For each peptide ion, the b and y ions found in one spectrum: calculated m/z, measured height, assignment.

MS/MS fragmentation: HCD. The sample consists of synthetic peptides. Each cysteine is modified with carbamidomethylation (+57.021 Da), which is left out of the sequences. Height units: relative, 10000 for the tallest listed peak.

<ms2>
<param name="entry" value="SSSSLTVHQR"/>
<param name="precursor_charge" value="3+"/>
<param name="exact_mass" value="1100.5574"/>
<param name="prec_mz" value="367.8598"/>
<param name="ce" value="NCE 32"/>
<masses>175.071 175.119 220.622 303.178 320.680 377.222 420.738 440.236 464.254 539.305 640.353 753.437 840.469</masses>
<heights>3701 3401 2400 2400 1700 1100 600 7300 400 4800 10000 1899 1100</heights>
<assignment>"b(2)+" "y(1)+" "y(3)++" "y(2)+" "y(5)++" "y(6)++" "y(7)++" "y(3)+" "y(8)++" "y(4)+" "y(5)+" "y(6)+" "y(7)+"</assignment>
</ms2>

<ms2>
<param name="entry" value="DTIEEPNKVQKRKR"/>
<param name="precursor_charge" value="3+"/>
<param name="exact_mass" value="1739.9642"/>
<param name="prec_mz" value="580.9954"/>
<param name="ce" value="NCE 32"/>
<masses>175.119 217.082 330.166 459.209 528.841 577.367 641.889 706.410 762.952 783.934</masses>
<heights>700 1400 300 300 200 5601 3301 10000 4299 200</heights>
<assignment>"y(1)+" "b(2)+" "b(3)+" "b(4)+" "y(8)++" "y(9)++" "y(10)++" "y(11)++" "y(12)++" "b(13)++"</assignment>
</ms2>

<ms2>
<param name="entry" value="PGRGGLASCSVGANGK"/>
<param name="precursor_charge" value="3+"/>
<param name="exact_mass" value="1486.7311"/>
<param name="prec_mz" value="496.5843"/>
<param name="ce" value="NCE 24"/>
<masses>147.113 204.134 269.658 273.156 305.177 316.672 318.177 348.693 389.214 396.687 428.708 440.203 446.236 472.224 521.759 538.310 545.304 550.269 585.788 609.347 632.336 642.809 671.320 695.846 696.379 792.367 856.409 879.399 943.441</masses>
<heights>408 408 408 612 2041 408 408 2041 816 2245 3062 1428 10000 3264 1837 1224 4082 408 408 3469 7349 408 204 408 2041 1837 408 1224 612</heights>
<assignment>"y(1)+" "y(2)+" "b(6)++" "y(6)++" "b(7)++" "y(7)++" "y(3)+" "b(8)++" "y(4)+" "y(8)++" "b(9)++" "y(9)++" "y(5)+" "b(10)++" "b(11)++" "b(6)+" "y(6)+" "b(12)++" "b(13)++" "b(7)+" "y(7)+" "b(14)++" "b(15)++" "y(15)++" "b(8)+" "y(8)+" "b(9)+" "y(9)+" "b(10)+"</assignment>
</ms2>

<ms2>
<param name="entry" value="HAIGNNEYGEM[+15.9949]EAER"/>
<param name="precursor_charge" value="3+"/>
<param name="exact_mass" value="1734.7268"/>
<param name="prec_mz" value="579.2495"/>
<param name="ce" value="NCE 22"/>
<masses>175.119 209.103 304.151 322.187 326.142 368.672 375.199 379.209 390.663 419.174 450.204 478.715 493.252 500.706 504.241 543.236 565.227 607.295 616.754 651.277 681.275 716.794 736.337 780.319 781.315 837.341 899.401 956.422 1000.404 1085.465 1129.447</masses>
<heights>800 300 1400 1000 900 5098 1000 300 600 2800 1500 600 1500 4700 1500 400 400 4199 400 2600 400 200 9702 1300 500 10000 1801 500 5200 400 100</heights>
<assignment>"y(1)+" "b(2)+" "b(6)++" "b(3)+" "y(5)++" "b(7)++" "y(3)+" "b(4)+" "y(6)++" "y(7)++" "b(8)++" "b(9)++" "b(5)+" "y(8)++" "y(4)+" "b(10)++" "y(9)++" "b(6)+" "b(11)++" "y(5)+" "b(12)++" "b(13)++" "b(7)+" "y(6)+" "b(14)++" "y(7)+" "b(8)+" "b(9)+" "y(8)+" "b(10)+" "y(9)+"</assignment>
</ms2>

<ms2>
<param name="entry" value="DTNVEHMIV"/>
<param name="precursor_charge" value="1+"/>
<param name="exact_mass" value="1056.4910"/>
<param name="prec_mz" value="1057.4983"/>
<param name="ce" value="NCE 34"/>
<masses>217.082 231.170 331.125 362.211 430.193 499.270 559.236 628.312 696.295 827.335 940.419</masses>
<heights>600 100 2800 100 3101 2600 2400 500 10000 5698 1801</heights>
<assignment>"b(2)+" "y(2)+" "b(3)+" "y(3)+" "b(4)+" "y(4)+" "b(5)+" "y(5)+" "b(6)+" "b(7)+" "b(8)+"</assignment>
</ms2>

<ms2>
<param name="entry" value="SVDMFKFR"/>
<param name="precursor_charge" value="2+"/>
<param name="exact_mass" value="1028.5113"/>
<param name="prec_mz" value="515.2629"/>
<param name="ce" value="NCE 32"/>
<masses>175.119 187.108 299.179 302.135 322.187 364.699 422.213 433.175 450.282 471.747 597.351 728.391 843.418 942.487</masses>
<heights>600 2200 300 2600 800 800 2400 100 1700 700 3401 2800 10000 200</heights>
<assignment>"y(1)+" "b(2)+" "y(4)++" "b(3)+" "y(2)+" "y(5)++" "y(6)++" "b(4)+" "y(3)+" "y(7)++" "y(4)+" "y(5)+" "y(6)+" "y(7)+"</assignment>
</ms2>

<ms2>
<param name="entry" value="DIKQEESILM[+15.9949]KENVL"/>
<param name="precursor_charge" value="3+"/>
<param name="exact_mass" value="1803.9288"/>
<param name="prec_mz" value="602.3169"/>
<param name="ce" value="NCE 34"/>
<masses>132.102 229.118 231.170 357.213 372.182 415.698 431.739 485.272 596.318 602.351 614.314 730.869 743.357 749.386 787.890 830.389 845.458 862.470 943.473</masses>
<heights>10000 3201 1300 1200 2800 1700 400 1600 300 4299 1700 1000 1600 2000 1600 2400 900 1899 1300</heights>
<assignment>"y(1)+" "b(2)+" "y(2)+" "b(3)+" "b(6)++" "b(7)++" "y(7)++" "b(4)+" "y(10)++" "y(5)+" "b(5)+" "b(12)++" "b(6)+" "y(6)+" "b(13)++" "b(7)+" "y(14)++" "y(7)+" "b(8)+"</assignment>
</ms2>

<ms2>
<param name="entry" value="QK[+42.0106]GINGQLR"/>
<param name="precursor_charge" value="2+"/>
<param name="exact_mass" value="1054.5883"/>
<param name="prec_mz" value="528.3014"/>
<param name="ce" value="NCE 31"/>
<masses>175.119 299.171 356.193 416.262 473.283 583.320 640.341 881.484</masses>
<heights>6802 5200 2500 3201 10000 2100 3301 1700</heights>
<assignment>"y(1)+" "b(2)+" "b(3)+" "y(3)+" "y(4)+" "b(5)+" "b(6)+" "b(8)+"</assignment>
</ms2>